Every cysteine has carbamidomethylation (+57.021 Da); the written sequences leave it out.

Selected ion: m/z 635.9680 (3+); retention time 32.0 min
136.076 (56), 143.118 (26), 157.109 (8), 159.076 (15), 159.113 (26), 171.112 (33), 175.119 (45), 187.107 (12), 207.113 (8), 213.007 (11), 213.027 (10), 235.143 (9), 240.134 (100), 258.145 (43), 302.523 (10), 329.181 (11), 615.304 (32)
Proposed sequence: ASVAVYADQDRDAMHTR [very likely, 90%]
Elemental formula: C78H124N26O28S
Monoisotopic mass: 1904.8799 Da
Error: +1.2 ppm
Backbone bonds with an ion: 6 of 16
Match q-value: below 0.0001
Precursor neutral mass: 1904.882 Da
What each peak is: 175.119 is y1; 207.113 is y3^2; 615.304 is y5; 159.076 is b2; 258.145 is b3; 329.181 is b4; 157.109 is y1-H2O; 240.134 is b3-H2O; 143.118 is int(VA-CO); 159.113 is int(SV-CO); 171.112 is int(VA); 187.107 is int(SV); 136.076 is Imm-Y

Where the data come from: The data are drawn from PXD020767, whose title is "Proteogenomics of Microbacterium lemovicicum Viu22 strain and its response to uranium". Sample: Microbacterium sp. LEw-1055. The sample: strain: Viu22. Proteins were digested with trypsin. These spectra were measured on Q Exactive HF.